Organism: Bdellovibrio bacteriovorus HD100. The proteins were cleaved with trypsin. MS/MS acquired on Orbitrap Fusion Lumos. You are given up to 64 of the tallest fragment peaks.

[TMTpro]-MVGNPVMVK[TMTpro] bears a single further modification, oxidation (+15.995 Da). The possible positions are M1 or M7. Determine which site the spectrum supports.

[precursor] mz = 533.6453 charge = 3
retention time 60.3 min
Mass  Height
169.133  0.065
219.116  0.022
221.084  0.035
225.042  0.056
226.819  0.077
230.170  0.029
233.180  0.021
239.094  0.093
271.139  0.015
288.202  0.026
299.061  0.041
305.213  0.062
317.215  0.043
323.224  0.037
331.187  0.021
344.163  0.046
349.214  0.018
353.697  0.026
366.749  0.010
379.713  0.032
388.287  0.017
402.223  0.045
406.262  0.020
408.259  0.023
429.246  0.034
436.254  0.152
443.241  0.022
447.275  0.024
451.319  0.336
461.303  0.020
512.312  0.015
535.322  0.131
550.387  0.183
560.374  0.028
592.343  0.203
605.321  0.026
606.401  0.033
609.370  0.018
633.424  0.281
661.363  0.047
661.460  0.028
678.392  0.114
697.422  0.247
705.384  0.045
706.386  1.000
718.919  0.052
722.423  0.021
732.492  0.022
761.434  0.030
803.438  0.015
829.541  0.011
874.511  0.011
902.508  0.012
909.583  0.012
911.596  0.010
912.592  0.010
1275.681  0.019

Agreement with b3 at 592.343, y3 at 697.422 and b4 at 706.386 is found for M7 but not for M1. site: M7 | peptide: [TMTpro]-MVGNPVM[Oxidation]VK[TMTpro].

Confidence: secure
Interpreted peaks:
int(VGN): 271.139
intact tag: 305.213
y3-CH4SO++: 317.215
int(PVM[Oxidation]): 344.163
y3++: 349.214
a1: 408.259
b1: 436.254
y5++: 447.275
y1: 451.319
precursor-CH4SO+++: 512.312
b2: 535.322
y2: 550.387
b3: 592.343
y3-CH4SO: 633.424
a4: 678.392
y3: 697.422
b4: 706.386
y4-CH4SO: 732.492
b5: 803.438
y5-CH4SO: 829.541
a6: 874.511
b6: 902.508